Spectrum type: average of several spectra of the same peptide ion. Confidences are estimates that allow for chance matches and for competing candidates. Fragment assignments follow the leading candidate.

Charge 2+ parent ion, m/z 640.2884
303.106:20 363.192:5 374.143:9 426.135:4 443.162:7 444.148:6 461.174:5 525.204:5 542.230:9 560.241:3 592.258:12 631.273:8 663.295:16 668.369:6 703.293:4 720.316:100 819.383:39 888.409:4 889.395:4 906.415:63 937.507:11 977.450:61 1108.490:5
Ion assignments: y3 +TSR 363.19; y5 +ND 592.26; y6 +A 663.30; y7 +G 720.32; y8 +V 819.38; y9 +S 906.42; y10 +A 977.45; y11 +M 1108.49; b3 +NGM 303.11; b4 +A 374.14; b5 +S 461.17; b6 +V 560.24; y7-NH3 703.29; y9-H2O 888.41; y9-NH3 889.40; b5-H2O 443.16; b5-NH3 444.15; b6-H2O 542.23; prec-H2O++ 631.27
Candidate: NGMASVGANDTSR [very high, 99%]
Mods: none
Elemental formula: C48H82N18O21S
Calculated mass: 1278.5623 Da
Intensity explained: 94%
Cleavages seen: 8 of 12

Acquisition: The sample under study is from Zea mays. Fragmentation was done with CID.